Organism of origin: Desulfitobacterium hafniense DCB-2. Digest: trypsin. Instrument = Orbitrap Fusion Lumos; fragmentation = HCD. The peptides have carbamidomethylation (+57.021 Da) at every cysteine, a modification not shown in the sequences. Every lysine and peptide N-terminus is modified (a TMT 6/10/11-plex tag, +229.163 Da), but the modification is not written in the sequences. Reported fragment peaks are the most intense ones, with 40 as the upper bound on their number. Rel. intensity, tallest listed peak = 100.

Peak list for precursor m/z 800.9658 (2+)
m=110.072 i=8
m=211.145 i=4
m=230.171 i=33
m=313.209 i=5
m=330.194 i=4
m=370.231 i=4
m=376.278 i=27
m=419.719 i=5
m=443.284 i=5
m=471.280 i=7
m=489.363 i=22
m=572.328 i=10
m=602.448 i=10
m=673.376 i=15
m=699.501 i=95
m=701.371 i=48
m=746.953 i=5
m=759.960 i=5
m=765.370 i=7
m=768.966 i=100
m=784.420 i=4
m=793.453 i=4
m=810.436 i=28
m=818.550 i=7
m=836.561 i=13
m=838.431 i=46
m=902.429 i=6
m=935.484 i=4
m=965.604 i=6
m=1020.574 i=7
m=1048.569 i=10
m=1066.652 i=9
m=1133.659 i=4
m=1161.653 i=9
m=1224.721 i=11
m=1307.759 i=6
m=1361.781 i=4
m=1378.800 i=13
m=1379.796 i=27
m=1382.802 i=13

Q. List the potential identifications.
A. M[+15.9949]GTTEHPLLK
How sure: 0.99

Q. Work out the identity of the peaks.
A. 768.966 is p-CH4SO++ | 699.501 is y(4)+ | 701.371 is b(5)-CH4SO+ | 838.431 is b(6)-CH4SO+ | 230.171 is cleaved tag | 376.278 is y(1)+ | 489.363 is y(2)+ | 836.561 is y(5)+ | 1224.721 is y(9)+ | 1048.569 is b(8)-CH4SO+ | 572.328 is b(4)-CH4SO+ | 602.448 is y(3)+ | 1066.652 is y(7)+ | 1161.653 is b(9)-CH4SO+ | 110.072 is immonium H | 471.280 is b(3)-CH4SO+ | 765.370 is b(5)+ | 902.429 is b(6)+ | 965.604 is y(6)+ | 935.484 is b(7)-CH4SO+ | 370.231 is b(2)-CH4SO+

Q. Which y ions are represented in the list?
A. y1, y2, y3, y4, y5, y6, y7 and y9.

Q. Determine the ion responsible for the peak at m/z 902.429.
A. The peak at m/z 902.429 is assigned to b(6)+, which represents the first 6 residues (MGTTEH), charge 1+.

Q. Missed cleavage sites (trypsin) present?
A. None were missed.